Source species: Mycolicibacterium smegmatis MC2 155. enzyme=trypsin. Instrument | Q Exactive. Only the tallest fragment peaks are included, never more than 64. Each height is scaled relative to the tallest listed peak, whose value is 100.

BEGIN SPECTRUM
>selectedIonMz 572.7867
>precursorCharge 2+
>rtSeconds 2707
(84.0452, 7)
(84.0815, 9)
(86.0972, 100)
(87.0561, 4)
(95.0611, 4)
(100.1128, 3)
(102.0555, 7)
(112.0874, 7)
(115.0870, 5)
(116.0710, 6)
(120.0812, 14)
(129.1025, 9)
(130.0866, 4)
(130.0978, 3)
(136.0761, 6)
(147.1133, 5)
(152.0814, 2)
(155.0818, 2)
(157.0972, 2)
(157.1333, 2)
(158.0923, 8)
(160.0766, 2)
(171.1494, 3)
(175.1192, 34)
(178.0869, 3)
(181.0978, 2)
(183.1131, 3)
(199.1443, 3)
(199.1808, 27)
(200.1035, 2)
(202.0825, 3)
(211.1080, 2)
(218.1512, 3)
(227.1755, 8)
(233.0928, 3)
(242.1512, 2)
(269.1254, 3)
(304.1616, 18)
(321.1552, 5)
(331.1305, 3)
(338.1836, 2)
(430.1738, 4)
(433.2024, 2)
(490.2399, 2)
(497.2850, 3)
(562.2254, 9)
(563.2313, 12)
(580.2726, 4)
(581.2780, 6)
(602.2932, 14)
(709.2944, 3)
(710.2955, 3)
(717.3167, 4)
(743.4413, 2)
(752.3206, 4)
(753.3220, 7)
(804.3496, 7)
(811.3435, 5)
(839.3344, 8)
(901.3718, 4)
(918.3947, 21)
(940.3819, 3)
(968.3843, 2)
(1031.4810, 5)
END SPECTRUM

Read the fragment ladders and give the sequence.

Neutral mass 1143.559 Da (precursor m/z 572.7867, 2+).

y ions in order from the C-terminus, measured from water plus a proton (19.018):
y1 175.1192: +156.1014 = R
y2 338.1836: +163.0644 = Y
y4 602.2932: +264.1096 = a gap that may be T + Y (this step gives no order)
y5 717.3167: +115.0235 = D
y6 804.3496: +87.0329 = S
y7 918.3947: +114.0451 = N
y8 1031.4810: +113.0863 = L/I
Mass difference, last y ion to MH+: 113.09 = L/I

Together the steps give LLNSD<264.1096>YR, with each open stretch written as its mass. L is written for L/I.

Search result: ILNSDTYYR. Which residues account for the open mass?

264.1096 = TY (calculated 264.111)
Its calculated mass is 1143.556 Da, and the precursor gives 1143.559.

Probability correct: 99%
Labelled peaks:
86.10: immonium L/I
175.12: y_1
199.18: a_2
918.39: y_7
602.29: y_4
158.09: y_1-NH3
227.18: b_2
112.09: immonium R-NH3
804.35: y_6
136.08: immonium Y
1031.48: y_8
321.16: y_2-NH3
901.37: y_7-NH3
717.32: y_5
87.06: immonium N
202.08: int. NS
338.18: y_2